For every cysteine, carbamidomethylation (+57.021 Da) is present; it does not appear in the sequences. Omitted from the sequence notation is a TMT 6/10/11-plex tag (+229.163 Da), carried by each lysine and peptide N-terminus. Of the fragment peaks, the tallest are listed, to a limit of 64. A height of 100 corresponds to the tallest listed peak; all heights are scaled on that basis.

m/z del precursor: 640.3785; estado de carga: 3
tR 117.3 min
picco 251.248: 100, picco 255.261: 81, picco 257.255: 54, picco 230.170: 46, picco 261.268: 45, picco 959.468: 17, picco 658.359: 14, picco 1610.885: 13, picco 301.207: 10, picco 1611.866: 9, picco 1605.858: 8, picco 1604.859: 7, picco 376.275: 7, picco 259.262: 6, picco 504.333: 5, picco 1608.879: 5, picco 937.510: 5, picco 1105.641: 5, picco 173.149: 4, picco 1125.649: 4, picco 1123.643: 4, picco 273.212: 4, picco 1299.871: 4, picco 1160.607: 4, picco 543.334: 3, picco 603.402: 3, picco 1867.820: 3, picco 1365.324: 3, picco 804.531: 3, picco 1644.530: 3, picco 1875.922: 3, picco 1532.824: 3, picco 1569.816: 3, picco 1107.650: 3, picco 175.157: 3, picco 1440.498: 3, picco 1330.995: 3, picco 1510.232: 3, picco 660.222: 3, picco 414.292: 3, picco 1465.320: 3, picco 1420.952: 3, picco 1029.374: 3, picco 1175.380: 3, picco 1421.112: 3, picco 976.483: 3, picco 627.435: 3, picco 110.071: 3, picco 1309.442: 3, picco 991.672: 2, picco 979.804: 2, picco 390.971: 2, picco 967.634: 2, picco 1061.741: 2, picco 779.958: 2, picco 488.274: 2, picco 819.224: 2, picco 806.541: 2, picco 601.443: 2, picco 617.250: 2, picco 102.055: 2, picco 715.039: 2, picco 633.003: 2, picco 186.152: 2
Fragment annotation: cleaved tag 230.17, b6 959.47, b4 658.36, b1 301.21, y1 376.28, y2 504.33, a1 273.21, b3 543.33, y3 603.40, b2 414.29, imm. E 102.06
Putative peptide: ALEDWDKVQK (confidence 90%)
Mods: only the fixed ones
Calculated monoisotopic mass: 1918.1132 Da
Cleavages seen: 8 of 9
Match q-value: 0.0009
From protein: Tetraspanin (MGAL_10B055088, A0A8B6C4U4)
Position in protein: 127-136
Species: Mytilus galloprovincialis

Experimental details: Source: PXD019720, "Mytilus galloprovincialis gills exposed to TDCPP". The sample analysed here came from Mytilus galloprovincialis. Sample conditions: run type: fraction series; material: gills; mixed conditions: control, solvent control (acetone) and TDCPP 10 µg/L at 7 and 28 days; extract: high pH reversed-phase peptide fraction; fraction: fraction 5. Digested with trypsin. For these measurements the instrument was LTQ Orbitrap Elite.